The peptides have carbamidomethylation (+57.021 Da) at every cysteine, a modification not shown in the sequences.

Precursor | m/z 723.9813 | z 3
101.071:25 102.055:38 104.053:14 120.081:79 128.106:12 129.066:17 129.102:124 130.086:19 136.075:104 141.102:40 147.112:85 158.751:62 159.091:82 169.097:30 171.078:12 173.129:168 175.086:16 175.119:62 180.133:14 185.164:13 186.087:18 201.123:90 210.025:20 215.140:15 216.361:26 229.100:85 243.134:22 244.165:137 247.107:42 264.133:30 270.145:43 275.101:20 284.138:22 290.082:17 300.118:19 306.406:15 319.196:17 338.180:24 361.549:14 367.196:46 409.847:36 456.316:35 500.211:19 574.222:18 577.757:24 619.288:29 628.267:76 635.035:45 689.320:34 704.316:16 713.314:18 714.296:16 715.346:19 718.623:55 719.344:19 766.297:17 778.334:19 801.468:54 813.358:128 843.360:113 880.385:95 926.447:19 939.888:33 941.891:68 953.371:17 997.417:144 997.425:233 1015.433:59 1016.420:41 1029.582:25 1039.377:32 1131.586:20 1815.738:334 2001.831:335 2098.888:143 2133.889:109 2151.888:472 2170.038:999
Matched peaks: y1 +R = 175.119, y8 2+ = 577.757, y12 2+ = 778.334, y14 +ME = 1815.738, y15 +W = 2001.831, y16 +P = 2098.888, b2 +AP = 169.097, b9 = 1016.420, a2 = 141.102, immonium Q = 101.071, immonium E = 102.055, immonium M = 104.053, immonium Y = 136.075, immonium W = 159.091
Hits:
- APWMEQEGSEYWDRETR, probability 0.90
Formula: C94H132N26O32S
Theoretical neutral mass: 2168.9222 Da
Matched intensity: 23%
Bonds covered: 6 of 16
Source protein: HLA class I histocompatibility antigen, alpha chain E (HLA-E, P13747)
Species: Homo sapiens
Neutral mass: 2168.922 Da
Residues the ladder does not order: M4-E5, Q6-S9, E10-T16

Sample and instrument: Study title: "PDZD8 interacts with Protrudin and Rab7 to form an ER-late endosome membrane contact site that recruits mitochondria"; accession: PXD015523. The analysed material came from Homo sapiens. The digestion used trypsin. Spectrometer: Q Exactive Plus. The peak lists were processed by MaxQuant, which moves fragments of known charge to their 1+ m/z.